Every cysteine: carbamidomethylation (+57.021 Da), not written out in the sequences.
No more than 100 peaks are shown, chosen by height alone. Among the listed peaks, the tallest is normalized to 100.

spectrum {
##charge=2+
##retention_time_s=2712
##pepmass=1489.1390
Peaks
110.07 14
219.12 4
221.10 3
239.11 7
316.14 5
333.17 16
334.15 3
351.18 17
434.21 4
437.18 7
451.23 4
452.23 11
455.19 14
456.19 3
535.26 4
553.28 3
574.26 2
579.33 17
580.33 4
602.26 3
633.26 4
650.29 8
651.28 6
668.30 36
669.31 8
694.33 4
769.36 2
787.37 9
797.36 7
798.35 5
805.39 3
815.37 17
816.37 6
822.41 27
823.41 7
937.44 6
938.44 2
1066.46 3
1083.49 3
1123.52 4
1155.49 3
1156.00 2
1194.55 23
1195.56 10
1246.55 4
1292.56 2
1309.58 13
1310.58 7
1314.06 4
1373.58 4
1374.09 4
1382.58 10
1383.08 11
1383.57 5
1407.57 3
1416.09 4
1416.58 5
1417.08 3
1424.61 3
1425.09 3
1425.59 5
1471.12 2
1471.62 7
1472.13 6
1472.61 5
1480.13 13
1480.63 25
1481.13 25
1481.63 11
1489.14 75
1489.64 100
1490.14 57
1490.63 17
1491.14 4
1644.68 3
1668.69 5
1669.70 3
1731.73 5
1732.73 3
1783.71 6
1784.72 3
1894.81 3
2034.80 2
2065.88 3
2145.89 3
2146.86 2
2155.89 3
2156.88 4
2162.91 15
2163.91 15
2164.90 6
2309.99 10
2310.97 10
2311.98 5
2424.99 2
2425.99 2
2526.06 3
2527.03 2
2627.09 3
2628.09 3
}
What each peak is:
579.33: y4+
822.41: y6+ +QD
937.44: y7+ +D
1123.52: y8+ +W
1194.55: y9+ +A
1309.58: y10+ +D
1424.61: y11+ +D
1644.68: y13+ +GY
1731.73: y14+ +S
1894.81: y15+ +Y
2065.88: y17+ +GN
2162.91: y18+ +P
2309.99: y19+ +F
1155.49: y19++
2424.99: y20+ +D
2526.06: y21+ +T
2627.09: y22+ +T
1314.06: y22++
1382.58: y23++ +H
351.18: b3+ +NVH
452.23: b4+ +T
553.28: b5+ +T
668.30: b6+ +D
815.37: b7+ +F
1083.49: b10+ +PGN
1246.55: b11+ +Y
1668.69: b15+
1783.71: b16+ +D
2155.89: b19+ +AWD
1416.09: b24++
805.39: y6-NH3+
1292.56: y10-NH3+
1407.57: y11-NH3+
2145.89: y18-NH3+
333.17: b3-H2O+
334.15: b3-NH3+
434.21: b4-H2O+
535.26: b5-H2O+
650.29: b6-H2O+
651.28: b6-NH3+
797.36: b7-H2O+
798.35: b7-NH3+
1066.46: b10-NH3+
1373.58: b13-NH3+
787.37: a7+
1480.13: precursor-H2O++
1489.14: precursor++
221.10: HT-H2O internal
239.11: HT internal
455.19: HTTD internal
110.07: Imm-H
456.19: HTTD internal 13C
580.33: y4+ 13C
669.31: b6+ 13C
816.37: b7+ 13C
823.41: y6+ 13C
938.44: y7+ 13C
1156.00: y19++ 13C
1195.56: y9+ 13C
1310.58: y10+ 13C
1383.08: y23++ 13C
1416.58: b24++ 13C
1417.08: b24++ 13C2
1480.63: precursor-H2O++ 13C
1481.13: precursor-H2O++ 13C2
1481.63: precursor-H2O++ 13C3
1489.64: precursor++ 13C
1490.14: precursor++ 13C2
1490.63: precursor++ 13C3
1669.70: b15+ 13C
1732.73: y14+ 13C
1784.72: b16+ 13C
2156.88: b19+ 13C
2163.91: y18+ 13C
2164.90: y18+ 13C2
2425.99: y20+ 13C
2628.09: y22+ 13C
Top candidate: NVHTTDFPGNYSGYDDAWDQDRFEK
How sure: secure, 99%
Formula: C131H177N35O46
Intensity explained: 89%
Taxon: Homo sapiens
Observed mass: 2976.263 Da

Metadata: In terms of species, the sample is from Homo sapiens. The proteins had been digested by trypsin. Note that fragmentation was by HCD.